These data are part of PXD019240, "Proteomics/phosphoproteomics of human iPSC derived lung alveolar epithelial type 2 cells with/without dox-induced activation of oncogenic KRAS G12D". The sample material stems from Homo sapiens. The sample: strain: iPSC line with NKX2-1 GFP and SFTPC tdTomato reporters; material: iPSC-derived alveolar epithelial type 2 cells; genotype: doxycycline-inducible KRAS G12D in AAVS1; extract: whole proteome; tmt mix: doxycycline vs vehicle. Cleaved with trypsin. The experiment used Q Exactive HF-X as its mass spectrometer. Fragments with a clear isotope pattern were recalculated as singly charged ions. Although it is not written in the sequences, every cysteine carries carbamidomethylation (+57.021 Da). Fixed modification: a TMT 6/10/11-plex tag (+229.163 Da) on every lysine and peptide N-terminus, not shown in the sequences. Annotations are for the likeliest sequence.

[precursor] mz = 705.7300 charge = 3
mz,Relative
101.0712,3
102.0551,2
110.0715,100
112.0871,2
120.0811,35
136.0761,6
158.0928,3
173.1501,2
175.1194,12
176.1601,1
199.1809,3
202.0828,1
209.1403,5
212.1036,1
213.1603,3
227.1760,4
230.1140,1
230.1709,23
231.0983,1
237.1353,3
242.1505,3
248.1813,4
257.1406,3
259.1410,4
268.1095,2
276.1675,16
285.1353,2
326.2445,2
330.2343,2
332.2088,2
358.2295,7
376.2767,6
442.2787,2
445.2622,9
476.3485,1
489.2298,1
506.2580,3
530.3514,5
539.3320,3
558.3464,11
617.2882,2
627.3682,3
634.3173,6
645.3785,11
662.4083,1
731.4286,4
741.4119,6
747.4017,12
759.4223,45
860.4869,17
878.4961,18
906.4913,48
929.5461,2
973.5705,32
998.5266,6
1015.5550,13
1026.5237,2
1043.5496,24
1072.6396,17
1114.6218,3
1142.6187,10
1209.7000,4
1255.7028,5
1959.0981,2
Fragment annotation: 175.12 y1 +R, 276.17 y2 +T, 506.26 y4 +TE, 634.32 y5 +Q, 747.40 y6 +L, 860.49 y7 +L, 973.57 y8 +L, 1072.64 y9 +V, 1209.70 y10 +H, 358.23 b1 +Q, 445.26 b2 +S, 558.35 b3 +I, 645.38 b4 +S, 759.42 b5 +N, 906.49 b6 +F, 1043.55 b7 +H, 1142.62 b8 +V, 1255.70 b9 +L, 158.09 y1-NH3, 259.14 y2-NH3, 489.23 y4-NH3, 617.29 y5-NH3, 627.37 b4-H2O, 741.41 b5-H2O, 1026.52 b7-NH3, 330.23 a1, 530.35 a3, 731.43 a5, 878.50 a6, 1015.56 a7, 1114.62 a8, 199.18 internal-LL-CO, 202.08 internal-SN, 209.14 internal-HV-CO, 212.10 internal-QT-H2O, 213.16 internal-VL, 227.18 internal-LL, 230.11 internal-QT, 231.10 internal-TE, 237.14 internal-HV, 242.15 internal-LQ, 257.14 internal-FH-CO, 285.14 internal-FH, 326.24 internal-VLL, 101.07 immonium Q, 102.06 immonium E, 110.07 immonium H, 112.09 immonium R-NH3, 120.08 immonium F, 230.17 cleaved tag
Top candidate: QSISNFHVLLLQTETR
How sure: very strong, 99%
Calculated mass: 2114.1687 Da | Mass error: -0.2 ppm | Matched intensity: 93% | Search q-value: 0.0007 | From protein: Formin-binding protein 4 (FNBP4, Q8N3X1) | Protein positions: 549-564 | Precursor neutral mass: 2114.168 Da | Residues the ladder does not order: T13-E14